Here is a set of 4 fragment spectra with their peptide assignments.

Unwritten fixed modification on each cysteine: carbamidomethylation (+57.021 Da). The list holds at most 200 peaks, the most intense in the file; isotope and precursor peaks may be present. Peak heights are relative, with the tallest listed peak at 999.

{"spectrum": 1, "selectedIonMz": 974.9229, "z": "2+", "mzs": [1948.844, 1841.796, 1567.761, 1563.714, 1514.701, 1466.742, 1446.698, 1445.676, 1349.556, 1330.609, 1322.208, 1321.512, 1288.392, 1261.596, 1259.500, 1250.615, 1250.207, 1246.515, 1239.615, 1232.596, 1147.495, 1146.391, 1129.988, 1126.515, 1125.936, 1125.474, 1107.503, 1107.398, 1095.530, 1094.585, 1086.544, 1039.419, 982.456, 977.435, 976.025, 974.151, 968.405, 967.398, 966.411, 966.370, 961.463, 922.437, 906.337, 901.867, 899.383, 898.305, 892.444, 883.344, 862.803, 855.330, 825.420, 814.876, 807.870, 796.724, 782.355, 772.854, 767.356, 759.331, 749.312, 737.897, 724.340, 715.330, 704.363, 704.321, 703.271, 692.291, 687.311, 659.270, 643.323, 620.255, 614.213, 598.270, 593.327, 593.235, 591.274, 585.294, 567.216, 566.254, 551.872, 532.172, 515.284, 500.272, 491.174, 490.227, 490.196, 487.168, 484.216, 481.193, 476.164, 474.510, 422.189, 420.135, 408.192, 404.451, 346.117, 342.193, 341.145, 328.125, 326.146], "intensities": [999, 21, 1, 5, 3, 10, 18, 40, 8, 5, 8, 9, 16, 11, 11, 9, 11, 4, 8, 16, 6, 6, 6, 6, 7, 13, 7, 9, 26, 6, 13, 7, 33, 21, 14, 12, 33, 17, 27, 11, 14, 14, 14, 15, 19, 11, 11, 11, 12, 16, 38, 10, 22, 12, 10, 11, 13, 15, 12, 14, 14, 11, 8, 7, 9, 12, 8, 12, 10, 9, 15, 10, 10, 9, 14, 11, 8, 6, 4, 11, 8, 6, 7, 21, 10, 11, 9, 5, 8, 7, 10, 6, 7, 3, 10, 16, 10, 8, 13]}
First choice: ACADGGANHLYDLTEGER - probable
Elemental formula: C79H121N25O31S
Taxon: Mus musculus
Ion assignments:
484.216 → b10++
490.227 → y4
532.172 → b6
591.274 → y5
704.363 → y6
814.876 → y15-H2O++
966.411 → precursor-NH3++
967.398 → b10
982.456 → y8
1095.530 → y9
1232.596 → y10
1514.701 → y14-NH3
1948.844 → precursor

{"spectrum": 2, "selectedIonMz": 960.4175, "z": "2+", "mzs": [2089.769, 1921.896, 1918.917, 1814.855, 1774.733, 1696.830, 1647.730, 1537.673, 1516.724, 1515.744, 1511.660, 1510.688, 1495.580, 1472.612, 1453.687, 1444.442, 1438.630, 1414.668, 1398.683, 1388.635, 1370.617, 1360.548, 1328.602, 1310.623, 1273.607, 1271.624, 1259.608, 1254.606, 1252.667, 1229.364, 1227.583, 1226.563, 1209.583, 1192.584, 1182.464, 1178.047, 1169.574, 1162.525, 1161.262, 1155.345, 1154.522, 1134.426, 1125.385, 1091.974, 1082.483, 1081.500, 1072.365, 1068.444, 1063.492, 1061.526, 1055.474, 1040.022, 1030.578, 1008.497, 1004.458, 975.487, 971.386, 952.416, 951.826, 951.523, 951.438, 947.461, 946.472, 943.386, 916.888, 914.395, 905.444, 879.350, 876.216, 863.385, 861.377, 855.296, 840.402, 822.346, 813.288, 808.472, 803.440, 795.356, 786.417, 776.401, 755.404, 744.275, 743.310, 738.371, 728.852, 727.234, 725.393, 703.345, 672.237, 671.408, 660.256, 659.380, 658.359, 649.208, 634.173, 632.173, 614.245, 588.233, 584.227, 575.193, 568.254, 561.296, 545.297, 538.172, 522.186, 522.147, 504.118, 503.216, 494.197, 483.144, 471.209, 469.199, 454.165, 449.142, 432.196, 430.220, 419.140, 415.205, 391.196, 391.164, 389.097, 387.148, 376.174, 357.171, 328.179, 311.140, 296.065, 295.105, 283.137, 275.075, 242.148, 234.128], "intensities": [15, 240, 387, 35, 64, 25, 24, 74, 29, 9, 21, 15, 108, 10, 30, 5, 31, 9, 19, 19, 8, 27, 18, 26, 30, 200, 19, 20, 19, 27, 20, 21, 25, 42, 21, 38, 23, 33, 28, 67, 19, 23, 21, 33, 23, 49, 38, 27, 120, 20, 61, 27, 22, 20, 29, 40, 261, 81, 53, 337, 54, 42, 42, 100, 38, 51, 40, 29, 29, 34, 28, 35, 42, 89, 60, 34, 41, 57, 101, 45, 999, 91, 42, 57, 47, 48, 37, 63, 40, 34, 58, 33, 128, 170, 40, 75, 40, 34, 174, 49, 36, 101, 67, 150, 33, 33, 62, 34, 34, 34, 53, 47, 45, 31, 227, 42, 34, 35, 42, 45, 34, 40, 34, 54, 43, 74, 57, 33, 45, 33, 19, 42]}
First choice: CNMDQPDCIQLLPCR - probable
Elemental formula: C76H126N24O26S4
Taxon: Mus musculus
Ion assignments:
275.075 → b2
389.097 → b3-NH3
432.196 → y3
504.118 → b4-NH3
545.297 → y4
632.173 → b5-NH3
649.208 → b5
658.359 → y5
786.417 → y6
1254.606 → y10-NH3
1271.624 → y10

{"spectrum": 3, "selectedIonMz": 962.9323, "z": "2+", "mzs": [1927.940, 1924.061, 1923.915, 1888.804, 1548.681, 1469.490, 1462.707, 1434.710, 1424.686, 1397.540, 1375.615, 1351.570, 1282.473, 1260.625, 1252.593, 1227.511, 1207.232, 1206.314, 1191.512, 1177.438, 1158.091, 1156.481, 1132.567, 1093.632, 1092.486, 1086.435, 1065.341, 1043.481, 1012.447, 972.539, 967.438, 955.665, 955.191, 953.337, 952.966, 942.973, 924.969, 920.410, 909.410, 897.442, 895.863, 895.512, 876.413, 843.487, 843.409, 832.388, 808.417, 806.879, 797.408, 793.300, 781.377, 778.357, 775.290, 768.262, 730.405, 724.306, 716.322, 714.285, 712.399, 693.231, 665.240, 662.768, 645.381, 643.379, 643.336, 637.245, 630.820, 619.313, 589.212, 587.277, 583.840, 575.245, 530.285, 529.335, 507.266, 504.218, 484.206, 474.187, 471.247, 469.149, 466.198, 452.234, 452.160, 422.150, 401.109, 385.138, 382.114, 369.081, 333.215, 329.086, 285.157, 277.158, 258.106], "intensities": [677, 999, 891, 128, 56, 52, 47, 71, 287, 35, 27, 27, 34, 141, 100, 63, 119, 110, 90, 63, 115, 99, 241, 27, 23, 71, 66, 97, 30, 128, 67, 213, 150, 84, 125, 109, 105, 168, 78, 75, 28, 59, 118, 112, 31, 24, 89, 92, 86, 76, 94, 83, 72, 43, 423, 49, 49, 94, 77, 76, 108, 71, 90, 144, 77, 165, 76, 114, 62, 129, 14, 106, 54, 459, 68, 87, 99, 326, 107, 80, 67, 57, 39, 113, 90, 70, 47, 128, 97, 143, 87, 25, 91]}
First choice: EDAGEYQCEISNPVSVK - confident
Elemental formula: C80H125N21O32S
Ion assignments:
258.106 → int. AGE
333.215 → y3
452.160 → int. YQC
529.335 → y5
630.820 → y11++
637.245 → a6
643.379 → y6
665.240 → b6
712.399 → y7-H2O
730.405 → y7
775.290 → b7-H2O
793.300 → b7
832.388 → y15-NH3++
843.487 → y8
953.337 → b8
972.539 → y9
1065.341 → b9-NH3
1132.567 → y10
1177.438 → b10-H2O
1260.625 → y11
1282.473 → b11

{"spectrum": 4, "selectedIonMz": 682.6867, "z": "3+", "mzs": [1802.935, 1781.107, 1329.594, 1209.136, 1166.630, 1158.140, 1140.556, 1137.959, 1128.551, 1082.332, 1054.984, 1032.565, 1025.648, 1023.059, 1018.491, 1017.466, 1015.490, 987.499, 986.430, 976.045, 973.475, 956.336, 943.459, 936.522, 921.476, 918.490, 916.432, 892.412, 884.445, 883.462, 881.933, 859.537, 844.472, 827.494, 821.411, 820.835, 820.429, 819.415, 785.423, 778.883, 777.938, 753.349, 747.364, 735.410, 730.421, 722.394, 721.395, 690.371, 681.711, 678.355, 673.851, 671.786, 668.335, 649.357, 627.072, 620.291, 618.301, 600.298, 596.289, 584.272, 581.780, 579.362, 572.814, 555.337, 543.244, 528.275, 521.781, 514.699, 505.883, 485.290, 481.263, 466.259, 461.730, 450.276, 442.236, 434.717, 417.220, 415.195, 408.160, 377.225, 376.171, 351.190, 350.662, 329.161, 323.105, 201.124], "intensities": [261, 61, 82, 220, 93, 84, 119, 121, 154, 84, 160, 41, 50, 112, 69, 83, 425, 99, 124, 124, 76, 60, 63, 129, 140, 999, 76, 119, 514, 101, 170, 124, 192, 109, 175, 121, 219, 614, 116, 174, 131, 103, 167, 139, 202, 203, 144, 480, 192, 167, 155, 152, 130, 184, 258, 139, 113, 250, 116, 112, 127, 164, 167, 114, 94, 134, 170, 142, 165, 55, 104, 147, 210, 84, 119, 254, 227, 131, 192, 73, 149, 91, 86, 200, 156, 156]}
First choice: EIREELNMIVEEVSSIR - probable
Elemental formula: C86H148N24O31S
Taxon: Mus musculus
Ion assignments:
329.161 → b5++
528.275 → b4
572.814 → y10-H2O++
690.371 → y6
819.415 → y7
884.445 → b7
918.490 → y8
1015.490 → b8
1128.551 → b9

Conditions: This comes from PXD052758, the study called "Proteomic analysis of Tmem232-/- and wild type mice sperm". Sample species: Mus musculus. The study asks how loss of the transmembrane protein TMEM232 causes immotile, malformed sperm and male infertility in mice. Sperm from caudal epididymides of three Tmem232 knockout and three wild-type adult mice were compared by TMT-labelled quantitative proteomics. Digested with trypsin. Acquisition instrument: timsTOF Pro. Processing: isotope clusters collapsed and converted to charge 1; other peaks left as measured.